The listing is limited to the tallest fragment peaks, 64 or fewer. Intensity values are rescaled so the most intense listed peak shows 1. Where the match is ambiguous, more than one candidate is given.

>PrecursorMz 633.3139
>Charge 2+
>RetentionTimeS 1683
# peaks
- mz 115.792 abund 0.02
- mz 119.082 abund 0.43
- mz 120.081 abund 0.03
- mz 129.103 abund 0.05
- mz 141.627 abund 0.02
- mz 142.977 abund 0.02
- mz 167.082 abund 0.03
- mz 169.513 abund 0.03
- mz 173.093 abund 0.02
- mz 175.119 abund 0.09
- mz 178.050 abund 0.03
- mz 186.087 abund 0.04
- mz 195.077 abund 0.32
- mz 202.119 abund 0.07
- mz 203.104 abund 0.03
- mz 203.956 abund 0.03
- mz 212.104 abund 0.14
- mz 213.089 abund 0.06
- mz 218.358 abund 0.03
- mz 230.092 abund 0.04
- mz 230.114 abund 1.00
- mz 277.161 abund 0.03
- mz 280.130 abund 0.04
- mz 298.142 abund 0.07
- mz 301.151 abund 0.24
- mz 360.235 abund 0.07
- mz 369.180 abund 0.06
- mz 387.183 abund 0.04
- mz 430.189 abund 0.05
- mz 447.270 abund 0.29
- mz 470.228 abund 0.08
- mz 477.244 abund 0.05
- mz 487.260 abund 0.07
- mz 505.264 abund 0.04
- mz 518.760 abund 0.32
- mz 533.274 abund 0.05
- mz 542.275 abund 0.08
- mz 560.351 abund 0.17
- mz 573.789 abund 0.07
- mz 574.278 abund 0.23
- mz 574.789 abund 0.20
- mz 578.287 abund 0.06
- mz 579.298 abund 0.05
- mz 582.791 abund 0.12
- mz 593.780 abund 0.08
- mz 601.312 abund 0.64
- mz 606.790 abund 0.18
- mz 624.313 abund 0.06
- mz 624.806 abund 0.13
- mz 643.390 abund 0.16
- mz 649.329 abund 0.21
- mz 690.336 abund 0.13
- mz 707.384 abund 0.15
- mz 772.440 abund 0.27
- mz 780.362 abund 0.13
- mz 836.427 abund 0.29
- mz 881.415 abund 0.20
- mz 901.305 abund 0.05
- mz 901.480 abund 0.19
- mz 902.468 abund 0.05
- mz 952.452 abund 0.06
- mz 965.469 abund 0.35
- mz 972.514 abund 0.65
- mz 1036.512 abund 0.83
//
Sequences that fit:
  TQAEEM(+15.99)LSGKR [99%]
Chemical formula: C50H88N16O20S
Calculated monoisotopic mass: 1264.6082 Da
Intensity explained: 63%
Taxon: Homo sapiens
Peak assignments: 230.114 -> b2 | 1036.512 -> y9 | 972.514 -> y9-CH4SO | 601.312 -> precursor-CH4SO(2+) | 965.469 -> y8 | 518.760 -> y9(2+) | 836.427 -> y7 | 447.270 -> y4 | 301.151 -> b3 | 574.278 -> y10-NH3(2+) | 560.351 -> y5 | 643.390 -> y6-CH4SO | 707.384 -> y6 | 212.104 -> b2-H2O | 624.806 -> precursor-NH3(2+) | 582.791 -> y10(2+) | 175.119 -> y1 | 202.119 -> a2 | 360.235 -> y3 | 573.789 -> y10-H2O(2+) | 213.089 -> b2-NH3 | 624.313 -> precursor-H2O(2+) | 430.189 -> b4

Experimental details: Sample origin: Homo sapiens. The enzyme used for digestion was trypsin. Which fragmentation method? HCD.